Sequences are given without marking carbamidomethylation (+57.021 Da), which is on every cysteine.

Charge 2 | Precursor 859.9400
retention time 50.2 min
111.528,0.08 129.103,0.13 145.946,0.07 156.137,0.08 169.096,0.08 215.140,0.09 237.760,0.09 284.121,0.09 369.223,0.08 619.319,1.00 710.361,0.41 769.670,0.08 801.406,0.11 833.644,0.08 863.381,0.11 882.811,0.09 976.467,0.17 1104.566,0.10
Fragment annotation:
619.319  y5
710.361  y12 2+
976.467  y8
863.381  y7
1104.566  y9
284.121  internal DPA
169.096  internal PA
Possible identities:
1. ALDPAFKIEDPYSPR (confidence 0.90)
Monoisotopic mass: 1717.8675 Da | Precursor error: -1.2 ppm | Explained intensity: 67% | Backbone bonds with an ion: 5 of 14 | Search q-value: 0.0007 | Source protein: Laminin subunit beta-1 (LAMB1, P07942) | Protein positions: 209-223 | Species: Homo sapiens | Measured neutral mass: 1717.865 Da | Residues the ladder does not order: A1-D3, P4-F6, E9-D10, P11-R15

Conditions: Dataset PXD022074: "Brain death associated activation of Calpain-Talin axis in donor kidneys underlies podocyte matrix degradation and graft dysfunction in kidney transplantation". Sample from Homo sapiens. Digestion: trypsin. Run on Q Exactive HF.